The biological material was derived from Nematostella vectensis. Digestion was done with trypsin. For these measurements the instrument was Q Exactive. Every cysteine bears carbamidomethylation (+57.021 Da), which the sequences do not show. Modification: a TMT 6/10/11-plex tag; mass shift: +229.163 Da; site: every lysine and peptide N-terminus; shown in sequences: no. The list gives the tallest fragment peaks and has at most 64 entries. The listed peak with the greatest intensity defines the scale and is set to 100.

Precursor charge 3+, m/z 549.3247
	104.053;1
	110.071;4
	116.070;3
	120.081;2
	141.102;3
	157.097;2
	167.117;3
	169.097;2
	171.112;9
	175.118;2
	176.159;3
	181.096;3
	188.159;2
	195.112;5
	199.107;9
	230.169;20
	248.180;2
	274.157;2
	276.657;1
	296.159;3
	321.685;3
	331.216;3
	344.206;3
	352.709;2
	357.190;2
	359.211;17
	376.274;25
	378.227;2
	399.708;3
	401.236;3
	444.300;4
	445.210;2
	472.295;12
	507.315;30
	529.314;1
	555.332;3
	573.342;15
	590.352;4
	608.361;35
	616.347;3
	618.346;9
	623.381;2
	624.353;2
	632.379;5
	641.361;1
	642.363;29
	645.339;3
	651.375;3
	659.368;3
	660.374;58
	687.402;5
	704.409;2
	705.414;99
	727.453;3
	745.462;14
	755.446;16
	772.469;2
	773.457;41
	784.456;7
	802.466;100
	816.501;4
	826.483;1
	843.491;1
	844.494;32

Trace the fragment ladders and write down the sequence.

The precursor's neutral mass is 1644.952 Da, given m/z 549.3247 and charge 3+.

For the y series, read from the C-terminus and start from water plus a proton (19.018):
y1 376.274: +357.256 = K(+229.16)
y2 507.315: +131.041 = M
y3 608.361: +101.046 = T
y4 705.414: +97.053 = P
y5 802.466: +97.052 = P
Interval from the last y ion to the full peptide (MH+): 843.49 = unidentified residues

b series read N-terminus first; origin at a proton (1.007):
b1 359.211: +358.204 = E with the terminal +229.16
b2 472.295: +113.084 = L/I
b3 573.342: +101.047 = T
b4 660.374: +87.032 = S
b5 773.457: +113.083 = L/I
b6 844.494: +71.037 = A

The matched sequence, EITSLAPPTMK, has a theoretical mass of 1644.953 Da. Note that the steps do not separate L from I.

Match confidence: confident
Peak identities: 376.274 is y1, 507.315 is y2, 608.361 is y3, 705.414 is y4, 802.466 is y5, 359.211 is b1, 472.295 is b2, 573.342 is b3, 660.374 is b4, 773.457 is b5, 844.494 is b6, 590.352 is y3-H2O, 687.402 is y4-H2O, 344.206 is y4-H2O++, 784.456 is y5-H2O, 555.332 is b3-H2O, 642.363 is b4-H2O, 755.446 is b5-H2O, 826.483 is b6-H2O, 331.216 is a1, 444.300 is a2, 632.379 is a4, 745.462 is a5, 816.501 is a6, 141.102 is int(AP-CO), 167.117 is int(PP-CO), 169.097 is int(AP), 171.112 is int(PT-CO), 181.096 is int(PT-H2O), 195.112 is int(PP), 199.107 is int(PT), 296.159 is int(PPT), 104.053 is immonium M, 230.169 is cleaved tag